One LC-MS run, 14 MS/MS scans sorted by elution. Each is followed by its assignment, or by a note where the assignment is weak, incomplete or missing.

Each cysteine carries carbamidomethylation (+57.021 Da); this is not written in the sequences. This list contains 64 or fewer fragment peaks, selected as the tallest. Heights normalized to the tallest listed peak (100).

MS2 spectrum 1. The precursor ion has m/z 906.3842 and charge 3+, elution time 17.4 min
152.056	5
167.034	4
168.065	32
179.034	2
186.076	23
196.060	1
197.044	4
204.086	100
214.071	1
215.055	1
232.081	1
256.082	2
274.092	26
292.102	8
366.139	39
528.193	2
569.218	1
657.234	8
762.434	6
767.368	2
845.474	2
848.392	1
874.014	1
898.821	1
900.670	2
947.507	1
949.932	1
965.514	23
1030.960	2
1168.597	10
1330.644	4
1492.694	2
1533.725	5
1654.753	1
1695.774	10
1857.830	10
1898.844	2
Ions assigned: no assignments
Rank 1: unidentified

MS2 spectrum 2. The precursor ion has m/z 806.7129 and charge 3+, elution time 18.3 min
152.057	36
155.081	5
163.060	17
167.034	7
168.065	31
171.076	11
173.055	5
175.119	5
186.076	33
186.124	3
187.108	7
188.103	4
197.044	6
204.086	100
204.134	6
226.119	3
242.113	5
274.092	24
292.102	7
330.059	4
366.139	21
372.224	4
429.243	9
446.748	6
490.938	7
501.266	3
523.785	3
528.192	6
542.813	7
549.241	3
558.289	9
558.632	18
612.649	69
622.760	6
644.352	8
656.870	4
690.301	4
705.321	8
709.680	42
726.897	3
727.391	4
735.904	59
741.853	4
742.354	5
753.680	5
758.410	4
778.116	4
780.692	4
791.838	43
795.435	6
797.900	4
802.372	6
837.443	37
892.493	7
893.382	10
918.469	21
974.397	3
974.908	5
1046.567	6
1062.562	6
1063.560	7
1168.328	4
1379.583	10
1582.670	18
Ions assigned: no assignments
Rank 1: not identified

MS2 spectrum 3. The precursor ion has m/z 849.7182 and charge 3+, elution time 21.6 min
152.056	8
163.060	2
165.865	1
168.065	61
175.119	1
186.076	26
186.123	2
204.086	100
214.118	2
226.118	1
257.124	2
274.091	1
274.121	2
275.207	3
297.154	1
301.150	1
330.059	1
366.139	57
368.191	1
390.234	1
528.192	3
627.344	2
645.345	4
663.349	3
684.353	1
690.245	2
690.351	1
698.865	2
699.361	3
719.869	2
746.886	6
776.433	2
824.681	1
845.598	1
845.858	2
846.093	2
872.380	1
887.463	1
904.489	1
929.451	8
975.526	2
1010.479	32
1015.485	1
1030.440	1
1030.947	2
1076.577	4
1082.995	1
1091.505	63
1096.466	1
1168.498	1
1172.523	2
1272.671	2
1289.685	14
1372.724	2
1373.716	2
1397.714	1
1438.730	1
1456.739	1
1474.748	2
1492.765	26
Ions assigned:
* 275.207 = y(2) +KK
* 390.234 = y(3) +D
* 663.349 = y(5) +CI
* 776.433 = y(6) +I
* 904.489 = y(7) +Q
* 975.526 = y(8) +A
* 1076.577 = y(9) +T
* 214.118 = b(2) +NV
* 627.344 = b(6)
* 1015.485 = b(9) +CID
* 887.463 = y(7)-NH3
* 297.154 = b(3)-H2O
* 368.191 = b(4)-H2O
* 186.123 = a(2)
* 168.065 = ox HexNAc-2H2O
* 186.076 = ox HexNAc-H2O
* 204.086 = ox HexNAc
* 366.139 = ox HexHexNAc
* 528.192 = ox Hex2HexNAc
* 746.886 = Y1^2
* 929.451 = Y3^2
* 1010.479 = Y4^2
* 1091.505 = Y5^2
* 1289.685 = Y0
* 1492.765 = Y1
* 274.121 = int(IC)
* 301.150 = int(TAQ)
Rank 1: N(+1257.45)VTAQICIDKK - strong
PTMs: an N-glycan of composition HexNAc3Hex4 on N1; Precursor mass error: +1.0 ppm

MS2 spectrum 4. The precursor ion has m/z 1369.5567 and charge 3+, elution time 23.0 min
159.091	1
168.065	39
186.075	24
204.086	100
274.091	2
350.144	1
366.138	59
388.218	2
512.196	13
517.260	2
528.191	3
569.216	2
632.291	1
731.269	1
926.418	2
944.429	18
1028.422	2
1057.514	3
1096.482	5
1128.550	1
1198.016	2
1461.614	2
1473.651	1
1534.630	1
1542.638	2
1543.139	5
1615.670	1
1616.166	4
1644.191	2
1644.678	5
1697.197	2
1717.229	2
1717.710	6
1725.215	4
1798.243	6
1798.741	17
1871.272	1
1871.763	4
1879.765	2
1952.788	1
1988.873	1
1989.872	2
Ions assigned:
* 388.218 = y(4)
* 517.260 = y(5) +E
* 632.291 = y(6) +D
* 944.429 = y(9) +PSQ
* 1057.514 = y(10) +L
* 1128.550 = y(11) +A
* 1473.651 = y(14) +GCQ
* 926.418 = y(9)-H2O
* 1028.422 = b(9)-NH3
* 168.065 = ox HexNAc-2H2O
* 186.075 = ox HexNAc-H2O
* 204.086 = ox HexNAc
* 366.138 = ox HexHexNAc
* 512.196 = ox HexHexNAcFuc
* 528.191 = ox Hex2HexNAc
* 1096.482 = Y1^2
* 1198.016 = Y2^2
* 1988.873 = Y0
* 159.091 = Imm-W
* 1989.872 = Y0 M+1
Rank 1: WNNTGCQALPSQDEGPSK carrying about 2118 Da of N-glycan of unsettled composition - strong

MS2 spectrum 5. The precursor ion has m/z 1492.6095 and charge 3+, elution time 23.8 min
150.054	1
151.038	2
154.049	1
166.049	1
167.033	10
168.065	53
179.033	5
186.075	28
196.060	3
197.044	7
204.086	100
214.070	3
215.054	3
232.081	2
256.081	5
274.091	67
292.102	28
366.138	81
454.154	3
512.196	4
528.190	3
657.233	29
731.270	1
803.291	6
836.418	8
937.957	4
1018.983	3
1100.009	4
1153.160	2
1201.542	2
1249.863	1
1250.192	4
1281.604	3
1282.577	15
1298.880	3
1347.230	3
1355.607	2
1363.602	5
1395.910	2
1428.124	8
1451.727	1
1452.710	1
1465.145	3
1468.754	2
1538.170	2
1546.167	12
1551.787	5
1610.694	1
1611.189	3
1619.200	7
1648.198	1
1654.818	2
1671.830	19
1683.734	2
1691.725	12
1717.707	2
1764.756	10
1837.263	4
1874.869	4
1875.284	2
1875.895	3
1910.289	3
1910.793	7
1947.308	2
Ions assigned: no assignments
Rank 1: no confident match

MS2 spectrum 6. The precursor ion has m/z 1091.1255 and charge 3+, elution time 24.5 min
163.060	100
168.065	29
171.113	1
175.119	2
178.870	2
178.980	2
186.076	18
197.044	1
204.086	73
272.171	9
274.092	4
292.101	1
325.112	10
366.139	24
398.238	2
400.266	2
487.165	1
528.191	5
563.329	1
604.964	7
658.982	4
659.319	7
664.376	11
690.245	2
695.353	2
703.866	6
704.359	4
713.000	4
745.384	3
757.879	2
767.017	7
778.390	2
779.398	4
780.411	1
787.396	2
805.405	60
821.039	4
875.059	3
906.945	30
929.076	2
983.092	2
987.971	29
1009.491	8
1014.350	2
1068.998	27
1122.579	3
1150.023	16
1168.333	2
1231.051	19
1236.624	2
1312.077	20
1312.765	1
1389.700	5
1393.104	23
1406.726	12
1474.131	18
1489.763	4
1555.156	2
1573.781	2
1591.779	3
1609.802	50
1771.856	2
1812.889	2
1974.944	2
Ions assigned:
* 175.119 = y(1) +R
* 272.171 = y(2) +P
* 400.266 = y(3) +K
* 563.329 = y(4) +Y
* 664.376 = y(5) +T
* 779.398 = y(6) +D
* 1009.491 = y(8) +TE
* 1122.579 = y(9) +L
* 1236.624 = y(10) +N
* 171.113 = b(2) +GL
* 398.238 = b(4) +NL
* 168.065 = ox HexNAc-2H2O
* 186.076 = ox HexNAc-H2O
* 204.086 = ox HexNAc
* 366.139 = ox HexHexNAc
* 528.191 = ox Hex2HexNAc
* 604.964 = Y2^3
* 658.982 = Y3^3
* 703.866 = Y0^2
* 713.000 = Y4^3
* 767.017 = Y5^3
* 805.405 = Y1^2
* 906.945 = Y2^2
* 987.971 = Y3^2
* 1068.998 = Y4^2
* 1150.023 = Y5^2
* 1406.726 = Y0
* 1609.802 = Y1
* 1812.889 = Y2
* 1974.944 = Y3
* 659.319 = Y3^3 M+1
Rank 1: GLNLTEDTYKPR plus an N-glycan near 1865 Da; its composition is open - strong

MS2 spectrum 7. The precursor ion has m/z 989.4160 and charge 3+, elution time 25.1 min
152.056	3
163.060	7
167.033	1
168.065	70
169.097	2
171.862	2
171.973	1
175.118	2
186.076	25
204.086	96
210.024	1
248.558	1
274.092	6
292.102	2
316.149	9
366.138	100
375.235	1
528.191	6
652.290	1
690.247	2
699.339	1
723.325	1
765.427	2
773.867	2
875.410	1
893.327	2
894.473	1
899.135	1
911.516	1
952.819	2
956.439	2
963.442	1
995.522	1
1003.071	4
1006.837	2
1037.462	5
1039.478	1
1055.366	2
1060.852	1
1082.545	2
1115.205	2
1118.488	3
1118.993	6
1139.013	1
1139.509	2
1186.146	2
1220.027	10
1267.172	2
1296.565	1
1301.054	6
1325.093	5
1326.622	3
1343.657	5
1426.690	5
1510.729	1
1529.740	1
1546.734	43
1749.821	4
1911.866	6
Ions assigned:
* 175.118 = y(1) +R
* 375.235 = y(3) +VT
* 765.427 = y(6) +YQV
* 894.473 = y(7) +E
* 995.522 = y(8) +T
* 1082.545 = y(9) +S
* 168.065 = ox HexNAc-2H2O
* 186.076 = ox HexNAc-H2O
* 204.086 = ox HexNAc
* 366.138 = ox HexHexNAc
* 528.191 = ox Hex2HexNAc
* 773.867 = Y1^2
* 875.410 = Y2^2
* 956.439 = Y3^2
* 1037.462 = Y4^2
* 1118.488 = Y5^2
* 1343.657 = Y0
* 1546.734 = Y1
* 1749.821 = Y2
* 1911.866 = Y3
* 1118.993 = Y5^2 M+1
Rank 1: FNSTEYQVVTR with an N-glycan of about 1623 Da, composition not settled - strong

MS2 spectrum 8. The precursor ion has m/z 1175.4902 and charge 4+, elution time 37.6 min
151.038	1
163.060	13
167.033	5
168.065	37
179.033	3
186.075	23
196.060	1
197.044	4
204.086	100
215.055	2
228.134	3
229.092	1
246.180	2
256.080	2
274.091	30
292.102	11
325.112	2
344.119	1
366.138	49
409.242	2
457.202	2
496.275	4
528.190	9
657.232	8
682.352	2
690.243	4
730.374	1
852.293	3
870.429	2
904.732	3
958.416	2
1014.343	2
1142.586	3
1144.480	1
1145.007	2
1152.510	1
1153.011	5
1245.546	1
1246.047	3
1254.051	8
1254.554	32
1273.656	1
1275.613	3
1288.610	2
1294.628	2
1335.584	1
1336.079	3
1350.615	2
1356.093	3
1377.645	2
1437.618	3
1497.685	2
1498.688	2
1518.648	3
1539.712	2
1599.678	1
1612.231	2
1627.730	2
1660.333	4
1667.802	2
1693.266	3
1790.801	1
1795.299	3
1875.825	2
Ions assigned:
* 246.180 = y(2) +VK
* 409.242 = y(3) +Y
* 496.275 = y(4) +S
* 682.352 = y(5) +W
* 870.429 = y(7) +ST
* 228.134 = b(2) +IN
* 457.202 = b(4) +ND
* 168.065 = ox HexNAc-2H2O
* 186.075 = ox HexNAc-H2O
* 204.086 = ox HexNAc
* 366.138 = ox HexHexNAc
* 528.190 = ox Hex2HexNAc
* 1152.510 = Y0^2
* 1254.051 = Y1^2
* 229.092 = int(NN)
* 344.119 = int(NND)
Rank 1: INNDFNYEFYNSTWSYVK plus an N-glycan near 2394 Da; its composition is open, taking the precursor as the M+1 isotope peak - strong

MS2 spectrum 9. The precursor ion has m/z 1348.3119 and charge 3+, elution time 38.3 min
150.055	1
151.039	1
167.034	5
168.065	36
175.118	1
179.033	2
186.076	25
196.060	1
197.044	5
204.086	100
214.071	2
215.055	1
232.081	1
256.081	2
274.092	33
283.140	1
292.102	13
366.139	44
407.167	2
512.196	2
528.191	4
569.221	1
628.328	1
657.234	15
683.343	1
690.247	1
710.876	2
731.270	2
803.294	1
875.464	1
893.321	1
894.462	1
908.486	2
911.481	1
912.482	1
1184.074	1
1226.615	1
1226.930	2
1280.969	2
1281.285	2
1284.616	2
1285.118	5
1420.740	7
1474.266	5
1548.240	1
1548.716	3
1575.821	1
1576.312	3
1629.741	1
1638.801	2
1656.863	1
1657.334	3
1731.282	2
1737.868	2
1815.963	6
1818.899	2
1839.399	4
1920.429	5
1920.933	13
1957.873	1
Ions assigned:
* 683.343 = y(6)
* 1226.615 = y(11)
* 1420.740 = y(13) +PP
* 710.876 = y(13)^2
* 1815.963 = y(17)
* 908.486 = y(17)^2
* 628.328 = b(6)
* 911.481 = b(9)-H2O
* 912.482 = b(9)-NH3
* 168.065 = ox HexNAc-2H2O
* 186.076 = ox HexNAc-H2O
* 204.086 = ox HexNAc
* 366.139 = ox HexHexNAc
* 528.191 = ox Hex2HexNAc
* 1474.266 = Y1^2
* 1575.821 = Y2^2
* 1737.868 = Y4^2
* 1818.899 = Y5^2
* 283.140 = int(PQG)
* 1576.312 = Y2^2 M+1
Rank 1: IADTNITSIPQGLPPSLTELHLDGNK with an N-glycan of about 1298 Da, composition not settled - strong

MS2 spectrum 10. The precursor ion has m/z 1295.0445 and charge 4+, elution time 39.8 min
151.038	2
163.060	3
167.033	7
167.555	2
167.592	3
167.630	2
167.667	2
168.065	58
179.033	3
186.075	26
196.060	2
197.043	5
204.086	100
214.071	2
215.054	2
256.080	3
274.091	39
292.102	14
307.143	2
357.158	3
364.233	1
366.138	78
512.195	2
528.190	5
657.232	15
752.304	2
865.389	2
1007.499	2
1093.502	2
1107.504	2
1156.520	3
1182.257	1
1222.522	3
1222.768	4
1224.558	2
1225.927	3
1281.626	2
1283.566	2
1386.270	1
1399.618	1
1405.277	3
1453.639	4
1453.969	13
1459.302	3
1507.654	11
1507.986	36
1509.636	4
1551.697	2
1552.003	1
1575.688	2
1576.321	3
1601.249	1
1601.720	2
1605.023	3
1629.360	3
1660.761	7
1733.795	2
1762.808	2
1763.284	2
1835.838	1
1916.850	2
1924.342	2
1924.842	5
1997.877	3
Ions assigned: no assignments
Rank 1: unidentified

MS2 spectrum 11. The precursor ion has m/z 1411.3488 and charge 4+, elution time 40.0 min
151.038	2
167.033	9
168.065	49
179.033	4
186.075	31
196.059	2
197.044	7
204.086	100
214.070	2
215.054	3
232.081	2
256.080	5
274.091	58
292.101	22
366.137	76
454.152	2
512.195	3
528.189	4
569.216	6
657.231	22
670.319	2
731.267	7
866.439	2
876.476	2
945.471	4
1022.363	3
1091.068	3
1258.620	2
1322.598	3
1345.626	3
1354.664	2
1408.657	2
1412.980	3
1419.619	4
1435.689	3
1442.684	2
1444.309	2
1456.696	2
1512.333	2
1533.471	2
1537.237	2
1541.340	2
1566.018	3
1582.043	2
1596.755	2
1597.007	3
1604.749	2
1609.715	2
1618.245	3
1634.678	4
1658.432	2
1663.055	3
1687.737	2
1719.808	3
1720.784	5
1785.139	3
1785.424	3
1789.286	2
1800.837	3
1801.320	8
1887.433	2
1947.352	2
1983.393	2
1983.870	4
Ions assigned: no assignments
Rank 1: no reliable match

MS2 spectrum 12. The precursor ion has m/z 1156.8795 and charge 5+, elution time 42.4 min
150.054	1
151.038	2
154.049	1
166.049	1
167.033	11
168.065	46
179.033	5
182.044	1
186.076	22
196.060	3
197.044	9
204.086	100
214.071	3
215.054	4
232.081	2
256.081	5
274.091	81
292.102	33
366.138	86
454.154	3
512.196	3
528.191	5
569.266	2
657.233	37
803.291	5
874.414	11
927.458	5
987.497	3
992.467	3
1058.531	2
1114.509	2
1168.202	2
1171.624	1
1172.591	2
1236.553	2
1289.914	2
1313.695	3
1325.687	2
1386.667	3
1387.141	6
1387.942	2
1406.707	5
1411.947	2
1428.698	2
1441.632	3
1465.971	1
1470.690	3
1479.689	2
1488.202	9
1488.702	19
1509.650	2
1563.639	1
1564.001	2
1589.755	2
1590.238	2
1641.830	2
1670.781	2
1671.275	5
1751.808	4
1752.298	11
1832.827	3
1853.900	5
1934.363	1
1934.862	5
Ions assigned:
* 569.266 = y(5)
* 874.414 = y(8) +PAH
* 987.497 = y(9) +L
* 1058.531 = y(10) +A
* 1171.624 = y(11) +L
* 1313.695 = y(13) +AA
* 1641.830 = y(16) +NVD
* 1853.900 = y(18) +PD
* 927.458 = y(18)^2
* 1441.632 = b(14)-H2O
* 168.065 = ox HexNAc-2H2O
* 186.076 = ox HexNAc-H2O
* 204.086 = ox HexNAc
* 274.091 = ox NeuAc-H2O
* 292.102 = ox NeuAc
* 366.138 = ox HexHexNAc
* 512.196 = ox HexHexNAcFuc
* 528.191 = ox Hex2HexNAc
* 657.233 = ox HexHexNAcNeuAc
* 992.467 = Y1^3
* 1168.202 = Y4^3
* 1386.667 = Y0^2
* 1488.202 = Y1^2
* 1832.827 = Y5^2
* 1488.702 = Y1^2 M+1
Rank 1: N(+3007.06)ISDGFDGIPDNVDAALALPAHSYSGR picked at isotope +1 - strong
PTMs: an N-glycan of composition HexNAc5Hex6Fuc1NeuAc3 on N1

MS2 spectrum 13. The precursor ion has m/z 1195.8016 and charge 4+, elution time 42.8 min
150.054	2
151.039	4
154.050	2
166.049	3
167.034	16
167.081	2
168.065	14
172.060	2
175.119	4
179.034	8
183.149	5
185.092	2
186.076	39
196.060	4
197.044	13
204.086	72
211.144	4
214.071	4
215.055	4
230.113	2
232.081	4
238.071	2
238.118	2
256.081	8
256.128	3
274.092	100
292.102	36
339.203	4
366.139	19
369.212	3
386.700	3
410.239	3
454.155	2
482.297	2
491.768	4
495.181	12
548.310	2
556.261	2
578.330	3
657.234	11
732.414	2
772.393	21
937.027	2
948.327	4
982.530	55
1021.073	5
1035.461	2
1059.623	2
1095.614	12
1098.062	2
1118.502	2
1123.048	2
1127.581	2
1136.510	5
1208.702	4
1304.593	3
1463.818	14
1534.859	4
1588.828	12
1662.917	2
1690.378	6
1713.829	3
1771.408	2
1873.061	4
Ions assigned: no assignments
Rank 1: unknown

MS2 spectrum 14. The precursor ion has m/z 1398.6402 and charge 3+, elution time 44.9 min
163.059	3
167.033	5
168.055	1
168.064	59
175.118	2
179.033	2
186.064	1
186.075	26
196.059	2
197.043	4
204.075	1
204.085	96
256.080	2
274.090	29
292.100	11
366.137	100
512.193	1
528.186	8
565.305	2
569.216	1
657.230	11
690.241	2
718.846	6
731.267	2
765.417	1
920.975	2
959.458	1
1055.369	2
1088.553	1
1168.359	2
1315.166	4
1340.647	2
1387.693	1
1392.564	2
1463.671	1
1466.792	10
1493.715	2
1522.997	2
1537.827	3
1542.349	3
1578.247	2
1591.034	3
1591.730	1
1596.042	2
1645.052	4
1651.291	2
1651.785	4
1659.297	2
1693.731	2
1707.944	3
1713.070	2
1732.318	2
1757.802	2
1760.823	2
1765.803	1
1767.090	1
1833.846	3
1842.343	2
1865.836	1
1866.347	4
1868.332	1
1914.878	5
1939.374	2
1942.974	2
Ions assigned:
* 175.118 = y(1) +R
* 565.305 = y(5)
* 765.417 = y(7) +TV
* 1466.792 = y(14)
* 1537.827 = y(15) +A
* 1707.944 = y(17) +GL
* 959.458 = b(9)
* 168.064 = ox HexNAc-2H2O
* 186.075 = ox HexNAc-H2O
* 204.085 = ox HexNAc
* 366.137 = ox HexHexNAc
* 512.193 = ox HexHexNAcFuc
* 528.186 = ox Hex2HexNAc
* 1387.693 = Y1+Fuc^2
* 1578.247 = Y4^2
Rank 1: NCTTLQGLAPGTAYLVTVTAAFR with an N-glycan of about 1769 Da, composition not settled - strong

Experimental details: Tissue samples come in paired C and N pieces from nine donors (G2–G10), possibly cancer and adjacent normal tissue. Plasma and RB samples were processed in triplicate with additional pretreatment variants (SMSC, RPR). Proteolysis: trypsin. Frag. method: HCD.